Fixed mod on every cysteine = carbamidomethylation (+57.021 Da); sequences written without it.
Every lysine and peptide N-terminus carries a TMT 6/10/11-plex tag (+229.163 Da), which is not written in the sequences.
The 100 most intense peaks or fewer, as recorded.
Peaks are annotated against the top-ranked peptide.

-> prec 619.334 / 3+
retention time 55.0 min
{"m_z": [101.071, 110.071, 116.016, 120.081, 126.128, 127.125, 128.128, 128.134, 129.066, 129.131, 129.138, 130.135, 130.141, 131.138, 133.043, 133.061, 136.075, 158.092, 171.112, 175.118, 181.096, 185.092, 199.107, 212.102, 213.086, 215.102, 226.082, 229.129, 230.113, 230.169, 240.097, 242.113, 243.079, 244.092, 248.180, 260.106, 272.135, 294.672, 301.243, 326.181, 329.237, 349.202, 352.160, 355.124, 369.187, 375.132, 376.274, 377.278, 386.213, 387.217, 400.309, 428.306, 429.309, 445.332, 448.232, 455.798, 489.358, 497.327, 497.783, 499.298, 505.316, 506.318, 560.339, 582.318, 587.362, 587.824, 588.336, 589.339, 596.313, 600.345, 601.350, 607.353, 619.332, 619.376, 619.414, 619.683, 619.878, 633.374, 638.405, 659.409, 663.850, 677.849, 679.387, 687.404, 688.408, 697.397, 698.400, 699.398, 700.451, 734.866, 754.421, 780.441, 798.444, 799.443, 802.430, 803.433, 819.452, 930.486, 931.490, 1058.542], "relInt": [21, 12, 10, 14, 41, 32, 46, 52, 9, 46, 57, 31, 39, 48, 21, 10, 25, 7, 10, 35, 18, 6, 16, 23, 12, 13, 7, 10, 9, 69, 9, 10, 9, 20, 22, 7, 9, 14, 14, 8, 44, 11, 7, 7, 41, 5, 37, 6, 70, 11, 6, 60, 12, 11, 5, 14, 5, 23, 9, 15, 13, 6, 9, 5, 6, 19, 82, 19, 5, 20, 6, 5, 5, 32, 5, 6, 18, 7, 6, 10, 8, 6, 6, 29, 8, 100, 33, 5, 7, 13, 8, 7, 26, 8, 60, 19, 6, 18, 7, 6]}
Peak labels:
  175.118 y1 +R
  386.213 y3 +PN
  499.298 y4 +I
  600.345 y5 +T
  697.397 y6 +P
  349.202 y6++
  798.444 y7 +T
  329.237 b1 +V
  428.306 b2 +V
  588.336 b3 +C
  687.404 b4 +V
  802.430 b5 +D
  930.486 b6 +Q
  1058.542 b7 +Q
  158.092 y1-NH3
  272.135 y2-NH3
  369.187 y3-NH3
  679.387 y6-H2O
  301.243 a1
  400.309 a2
  560.339 a3
  659.409 a4
  619.332 p+++
  171.112 internal TP-CO
  181.096 internal TP-H2O
  199.107 internal TP
  212.102 internal PN
  215.102 internal VD
  230.113 internal QT
  244.092 internal DQ
  260.106 internal VC
  375.132 internal CVD
  101.071 immonium Q
  133.043 immonium C(cam)
  230.169 cleaved tag
  126.128 tag reporter
  127.125 tag reporter
  128.128 tag reporter
  128.134 tag reporter
  129.131 tag reporter
  129.138 tag reporter
  130.135 tag reporter
  130.141 tag reporter
  131.138 tag reporter
  387.217 y3 M+1
  429.309 b2 M+1
  589.339 b3 M+1
  601.350 y5 M+1
  688.408 b4 M+1
  698.400 y6 M+1
  699.398 y6 M+2
  799.443 y7 M+1
  803.433 b5 M+1
  931.490 b6 M+1
Proposed sequence: VVCVDQQTPTIPNR, firm, 99%
Chemical formula: C76[13C]4H135N22[15N]O25S; Calculated mass: 1854.9825 Da; Share of listed intensity explained: 74%; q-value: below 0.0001; Protein: Activin receptor type-1-like (Acvrl1, Q61288); Position in protein: 440-453; Protein's organism: Mus musculus; Observed mass: 1854.980 Da; Residues whose order the peaks leave open: P12-N13

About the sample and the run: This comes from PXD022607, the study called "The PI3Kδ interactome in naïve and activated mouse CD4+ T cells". Biological source: Mus musculus. Proteins were digested with trypsin. Note that the data were acquired on Q Exactive Plus with HCD fragmentation.